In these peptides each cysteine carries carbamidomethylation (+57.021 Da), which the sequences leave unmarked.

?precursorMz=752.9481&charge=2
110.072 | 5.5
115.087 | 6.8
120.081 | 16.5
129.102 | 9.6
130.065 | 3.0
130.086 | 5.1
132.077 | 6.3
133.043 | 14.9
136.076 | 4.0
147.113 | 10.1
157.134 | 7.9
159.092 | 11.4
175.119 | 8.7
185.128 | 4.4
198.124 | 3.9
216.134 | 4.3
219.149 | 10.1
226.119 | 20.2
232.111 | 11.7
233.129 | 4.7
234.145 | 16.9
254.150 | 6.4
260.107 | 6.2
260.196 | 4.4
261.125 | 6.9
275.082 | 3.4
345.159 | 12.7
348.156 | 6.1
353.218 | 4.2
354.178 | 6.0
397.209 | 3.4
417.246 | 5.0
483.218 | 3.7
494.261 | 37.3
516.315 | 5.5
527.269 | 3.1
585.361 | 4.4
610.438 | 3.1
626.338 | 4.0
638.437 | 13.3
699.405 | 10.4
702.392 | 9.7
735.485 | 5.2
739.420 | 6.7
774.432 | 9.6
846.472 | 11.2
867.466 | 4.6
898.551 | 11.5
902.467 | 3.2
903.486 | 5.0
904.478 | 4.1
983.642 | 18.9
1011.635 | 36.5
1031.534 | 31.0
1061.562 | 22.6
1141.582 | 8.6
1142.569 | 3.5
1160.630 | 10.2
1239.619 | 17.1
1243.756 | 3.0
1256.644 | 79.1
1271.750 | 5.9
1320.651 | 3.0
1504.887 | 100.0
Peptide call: RIVGVIPYLPYSK (prob. 0.99)
Modifications: none
Precursor error: +0.2 ppm
Bonds covered: 7 of 12
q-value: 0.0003
From protein: ribose-phosphate diphosphokinase (NEMVEDRAFT_v1g238966, A7RKP7)
Residues whose order the peaks leave open: R1-I6
Interpreted peaks: y(1)-H2O = 129.10 | y(1)-NH3 = 130.09 | imm Y = 136.08 | y(1) = 147.11 | y(2)-H2O = 216.13 | y(2) = 234.15 | internal PYS = 348.16 | y(3) = 397.21 | y(4) = 494.26 | a(6) = 610.44 | b(6) = 638.44 | b(7) = 735.49 | y(7) = 867.47 | b(8) = 898.55 | a(9) = 983.64 | b(9) = 1011.64 | a(11) = 1243.76 | b(11) = 1271.75 | p = 1504.89

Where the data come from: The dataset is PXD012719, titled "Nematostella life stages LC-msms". Sample origin: Nematostella vectensis. enzyme=trypsin. The experiment used Q Exactive as its mass spectrometer. Processing: isotope clusters collapsed and converted to charge 1; other peaks left as measured.